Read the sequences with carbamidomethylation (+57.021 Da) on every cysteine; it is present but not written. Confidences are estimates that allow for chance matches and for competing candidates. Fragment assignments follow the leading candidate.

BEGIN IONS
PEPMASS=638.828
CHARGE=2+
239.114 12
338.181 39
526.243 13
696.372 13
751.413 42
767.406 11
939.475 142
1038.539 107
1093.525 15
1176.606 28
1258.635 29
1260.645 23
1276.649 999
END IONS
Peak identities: 751.413 y6, 939.475 y8 +GM, 1038.539 y9 +V, 239.114 b2 +TH, 338.181 b3 +V, 526.243 b5 +GM, 1276.649 p
Candidate: THVGMSIQTFR
Confidence: 0.90
Formula: C55H89N17O16S
Theoretical neutral mass: 1275.6394 Da
Bonds covered: 3 of 10
Protein match: Cytosolic 10-formyltetrahydrofolate dehydrogenase (Aldh1l1, Q8R0Y6)
Location: 521-531
Taxon: Mus musculus
Observed mass: 1275.641 Da

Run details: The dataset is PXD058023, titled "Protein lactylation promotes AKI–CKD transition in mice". The sample is from Mus musculus. Experimental condition: material: kidney. Peptides were produced with trypsin as the protease. The data come from timsTOF Pro. These are deconvoluted peaks, so an ion of higher charge, the precursor included, can appear at its 1+ m/z.